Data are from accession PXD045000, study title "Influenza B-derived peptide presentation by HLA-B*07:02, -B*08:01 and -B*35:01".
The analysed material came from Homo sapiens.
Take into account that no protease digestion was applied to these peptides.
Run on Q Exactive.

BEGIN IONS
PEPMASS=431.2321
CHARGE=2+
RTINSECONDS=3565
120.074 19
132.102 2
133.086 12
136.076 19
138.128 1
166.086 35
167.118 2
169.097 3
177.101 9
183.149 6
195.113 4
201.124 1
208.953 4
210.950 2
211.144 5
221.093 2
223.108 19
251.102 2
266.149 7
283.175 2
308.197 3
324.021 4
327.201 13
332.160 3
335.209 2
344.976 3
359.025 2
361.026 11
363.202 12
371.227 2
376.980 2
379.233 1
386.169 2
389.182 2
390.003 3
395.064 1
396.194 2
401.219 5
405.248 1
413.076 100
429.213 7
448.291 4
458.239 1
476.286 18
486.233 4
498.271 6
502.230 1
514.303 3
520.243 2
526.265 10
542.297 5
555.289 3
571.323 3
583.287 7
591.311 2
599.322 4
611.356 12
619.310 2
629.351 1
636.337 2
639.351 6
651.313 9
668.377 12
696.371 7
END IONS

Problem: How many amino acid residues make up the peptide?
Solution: It contains 8 residues.

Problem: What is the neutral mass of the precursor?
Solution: 860.450 Da [(m/z − 1.00728) × 2].

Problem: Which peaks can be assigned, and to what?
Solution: {"y1": 166.09, "y2": 223.11, "y3": 386.17, "y6": 651.31, "b2": 211.14, "b3": 308.20, "b4": 405.25, "b5": 476.29, "b6": 639.35, "b7": 696.37, "a2": 183.15, "a5": 448.29, "a6": 611.36, "a7": 668.38, "PPA internal": 266.15, "PAY internal": 332.16, "PPPA internal": 363.20, "PAYG internal": 389.18, "PPAY internal": 429.21, "PPAYG internal": 486.23, "PPPAY internal": 526.27, "PPPAYG internal": 583.29, "imm(Y)": 136.08}

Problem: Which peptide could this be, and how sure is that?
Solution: LPPPAYGF
Certainty: 99%

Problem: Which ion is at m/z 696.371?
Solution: What appears at m/z 696.371 is b7, namely the first 7 residues (LPPPAYG), charge 1+.

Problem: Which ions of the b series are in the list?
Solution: b2, b3, b4, b5, b6 and b7.

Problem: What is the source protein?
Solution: AT-rich interactive domain-containing protein 1A (ARID1A, O14497), residues 143 to 150.